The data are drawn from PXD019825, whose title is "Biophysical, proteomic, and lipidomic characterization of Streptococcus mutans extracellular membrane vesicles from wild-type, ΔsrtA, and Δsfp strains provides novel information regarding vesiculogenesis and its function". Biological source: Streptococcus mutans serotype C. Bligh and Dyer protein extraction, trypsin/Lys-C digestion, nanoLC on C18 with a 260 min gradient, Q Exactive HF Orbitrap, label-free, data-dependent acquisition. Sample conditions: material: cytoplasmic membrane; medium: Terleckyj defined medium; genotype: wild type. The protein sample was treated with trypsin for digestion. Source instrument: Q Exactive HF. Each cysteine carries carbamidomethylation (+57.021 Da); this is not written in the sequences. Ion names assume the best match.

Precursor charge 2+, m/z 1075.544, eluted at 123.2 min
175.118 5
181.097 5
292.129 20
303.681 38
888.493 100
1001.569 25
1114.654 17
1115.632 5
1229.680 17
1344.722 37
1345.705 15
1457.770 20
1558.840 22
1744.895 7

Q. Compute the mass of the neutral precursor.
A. Evaluating 2 × (m/z − 1.00728) gives 2149.073 Da.

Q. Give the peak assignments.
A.
175.118 → y1+
888.493 → y8+
1001.569 → y9+
1114.654 → y10+
1229.680 → y11+
1344.722 → y12+
1558.840 → y14+
1744.895 → y16+
292.129 → b2+

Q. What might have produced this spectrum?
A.
  YQNGETLDDLLPEAFAVVR (0.99)